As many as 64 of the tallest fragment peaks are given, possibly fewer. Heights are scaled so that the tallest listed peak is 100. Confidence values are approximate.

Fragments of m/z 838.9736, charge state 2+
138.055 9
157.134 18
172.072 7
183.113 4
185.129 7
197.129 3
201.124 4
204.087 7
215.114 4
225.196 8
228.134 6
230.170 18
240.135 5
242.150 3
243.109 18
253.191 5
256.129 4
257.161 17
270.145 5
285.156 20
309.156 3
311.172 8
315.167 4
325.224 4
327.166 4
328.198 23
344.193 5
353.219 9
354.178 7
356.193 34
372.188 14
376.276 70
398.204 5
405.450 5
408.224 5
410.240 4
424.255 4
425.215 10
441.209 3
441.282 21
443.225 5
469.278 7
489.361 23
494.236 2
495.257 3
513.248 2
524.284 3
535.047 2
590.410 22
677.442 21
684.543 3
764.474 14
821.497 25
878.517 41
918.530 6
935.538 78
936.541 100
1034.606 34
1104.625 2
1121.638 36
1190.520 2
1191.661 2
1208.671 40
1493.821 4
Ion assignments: 376.276 -> y1 +K[+229.1629], 489.361 -> y2 +I, 590.410 -> y3 +T, 677.442 -> y4 +S, 764.474 -> y5 +S, 821.497 -> y6 +G, 878.517 -> y7 +G, 935.538 -> y8 +G, 1034.606 -> y9 +V, 1121.638 -> y10 +S, 1208.671 -> y11 +S, 185.129 -> b2 +AI, 242.150 -> b3 +G, 356.193 -> b5 +GG, 469.278 -> b6 +L, 157.134 -> a2, 328.198 -> a5, 441.282 -> a6, 172.072 -> internal GGG, 183.113 -> internal LS-18, 201.124 -> internal LS, 228.134 -> internal IGG, 285.156 -> internal IGGG, 315.167 -> internal GGLS, 230.170 -> cleaved tag
Possible peptides:
* AIGGGLSSVGGGSSTIK[+229.1629] (very strong)
Molecular formula: C68[13C]4H126N19[15N]O25 | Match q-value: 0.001 | Order not shown by the fragments: A1-I2

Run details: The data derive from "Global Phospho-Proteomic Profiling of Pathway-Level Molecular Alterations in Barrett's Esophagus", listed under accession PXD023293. Sample species: Homo sapiens. The sample: material: esophageal biopsy; multiplexed: Barrett's esophagus, paired adjacent normal and non-Barrett's control biopsies. Proteins were digested with trypsin. Mass spectrometer used: Q Exactive HF-X. Processing: isotope clusters collapsed and converted to charge 1; other peaks left as measured.